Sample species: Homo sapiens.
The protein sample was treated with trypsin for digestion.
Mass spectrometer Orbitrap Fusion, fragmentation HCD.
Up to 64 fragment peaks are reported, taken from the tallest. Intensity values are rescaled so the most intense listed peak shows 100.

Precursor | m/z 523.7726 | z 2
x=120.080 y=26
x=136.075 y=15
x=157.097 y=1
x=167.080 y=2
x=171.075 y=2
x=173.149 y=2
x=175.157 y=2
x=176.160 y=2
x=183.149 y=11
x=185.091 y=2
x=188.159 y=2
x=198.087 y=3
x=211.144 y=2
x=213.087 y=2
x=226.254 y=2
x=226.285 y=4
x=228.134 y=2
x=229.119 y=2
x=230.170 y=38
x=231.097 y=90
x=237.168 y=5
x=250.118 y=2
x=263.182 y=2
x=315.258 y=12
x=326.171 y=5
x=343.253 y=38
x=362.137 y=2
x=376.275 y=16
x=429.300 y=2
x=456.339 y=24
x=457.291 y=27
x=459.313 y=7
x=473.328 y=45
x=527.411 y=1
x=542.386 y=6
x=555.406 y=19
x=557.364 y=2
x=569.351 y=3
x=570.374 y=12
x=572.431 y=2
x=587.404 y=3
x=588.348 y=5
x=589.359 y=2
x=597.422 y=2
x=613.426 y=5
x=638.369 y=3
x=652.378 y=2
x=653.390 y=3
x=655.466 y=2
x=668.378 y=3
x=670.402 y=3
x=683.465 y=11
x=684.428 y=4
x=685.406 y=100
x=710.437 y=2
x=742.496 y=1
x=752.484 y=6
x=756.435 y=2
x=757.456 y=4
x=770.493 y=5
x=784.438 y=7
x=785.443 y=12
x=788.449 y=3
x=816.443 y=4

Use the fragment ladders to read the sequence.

The precursor m/z of 523.7726 at charge 2+ translates to a neutral mass of 1045.531 Da.

b fragments, read from the N-terminus, starting with one proton (1.007):
b1 343.253: +342.246 = L/I with the terminal +229.16
b2 457.291: +114.038 = N
b3 570.374: +113.083 = L/I
b4 685.406: +115.032 = D
b5 816.443: +131.037 = M
Remaining mass between the last b ion and MH+ - H2O: 212.08 = a mass that would fit D + P

Reading, N- to C-terminus: [TMT6plex]-LNLDM<212.08> (unresolved stretches are given as masses). Any L could be I.

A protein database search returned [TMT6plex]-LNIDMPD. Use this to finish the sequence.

Gap 212.08 -> PD (212.080)
Total: 1045.532 Da calculated, 1045.531 Da from the precursor.

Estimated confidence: 90%
Peak annotations: 231.097 is y2, 362.137 is y3, 343.253 is b1, 457.291 is b2, 570.374 is b3, 685.406 is b4, 816.443 is b5, 213.087 is y2-18, 668.378 is b4-17, 315.258 is a1, 429.300 is a2, 542.386 is a3, 788.449 is a5, 228.134 is int NI, 229.119 is int ID, 230.170 is whole tag